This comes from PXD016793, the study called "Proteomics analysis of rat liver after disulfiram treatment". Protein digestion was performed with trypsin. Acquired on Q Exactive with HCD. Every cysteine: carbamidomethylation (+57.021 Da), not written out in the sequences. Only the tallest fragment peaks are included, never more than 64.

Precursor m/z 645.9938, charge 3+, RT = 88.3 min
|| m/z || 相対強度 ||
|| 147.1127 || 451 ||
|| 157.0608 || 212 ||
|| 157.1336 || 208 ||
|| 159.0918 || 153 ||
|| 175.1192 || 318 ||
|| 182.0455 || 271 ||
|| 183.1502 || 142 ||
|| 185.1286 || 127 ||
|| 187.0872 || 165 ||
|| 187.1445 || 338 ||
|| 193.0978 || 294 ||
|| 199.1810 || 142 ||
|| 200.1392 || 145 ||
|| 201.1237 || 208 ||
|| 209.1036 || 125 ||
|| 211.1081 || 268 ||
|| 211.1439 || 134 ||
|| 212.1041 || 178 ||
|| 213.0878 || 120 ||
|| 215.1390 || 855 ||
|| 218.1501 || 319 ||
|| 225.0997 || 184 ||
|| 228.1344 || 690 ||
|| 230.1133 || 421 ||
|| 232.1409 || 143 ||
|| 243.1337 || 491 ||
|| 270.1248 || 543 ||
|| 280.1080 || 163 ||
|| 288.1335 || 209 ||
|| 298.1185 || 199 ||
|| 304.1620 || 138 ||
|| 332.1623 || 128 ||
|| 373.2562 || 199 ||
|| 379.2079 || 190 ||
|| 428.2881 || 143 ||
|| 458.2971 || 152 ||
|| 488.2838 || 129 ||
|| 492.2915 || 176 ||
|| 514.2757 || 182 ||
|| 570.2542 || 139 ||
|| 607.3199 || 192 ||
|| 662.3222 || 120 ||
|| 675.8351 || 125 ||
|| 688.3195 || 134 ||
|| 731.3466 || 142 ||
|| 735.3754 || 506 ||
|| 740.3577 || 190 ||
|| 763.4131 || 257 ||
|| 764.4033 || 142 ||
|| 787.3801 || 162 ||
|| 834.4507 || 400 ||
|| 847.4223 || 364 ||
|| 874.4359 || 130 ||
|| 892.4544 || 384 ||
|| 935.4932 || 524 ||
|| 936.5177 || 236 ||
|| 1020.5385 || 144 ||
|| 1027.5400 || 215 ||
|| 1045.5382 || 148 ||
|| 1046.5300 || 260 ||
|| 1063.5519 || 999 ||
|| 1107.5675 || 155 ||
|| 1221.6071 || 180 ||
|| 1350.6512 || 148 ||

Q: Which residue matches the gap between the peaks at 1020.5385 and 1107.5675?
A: Taking the difference yields 87.0290, in agreement with serine (S), residue mass 87.0320.

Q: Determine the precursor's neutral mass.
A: Computed: 1934.960 Da. Method: (m/z − 1.00728) × 3.

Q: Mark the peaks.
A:
175.1192: y_1
215.1390: a_2
243.1337: b_2
373.2562: y_3
488.2838: y_4
675.8351: y_11++
731.3466: y_12-H2O++
740.3577: y_12++
763.4131: y_6
847.4223: y_14++
874.4359: y_7-H2O
892.4544: y_7
1020.5385: y_8
1107.5675: y_9
1221.6071: y_10
1350.6512: y_11

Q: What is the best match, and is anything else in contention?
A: LETLEENSKEFQDVVR
Probability correct: 99%
Looks chimeric with: VQQTVQDLFGR/2 at m/z 645.84, with b_2 228.1344, y_2 232.1409, y_3 379.2079, y_4 492.2915, y_5 607.3199, y_6 735.3754, y_7 834.4507, y_8 935.4932, y_9 1063.5519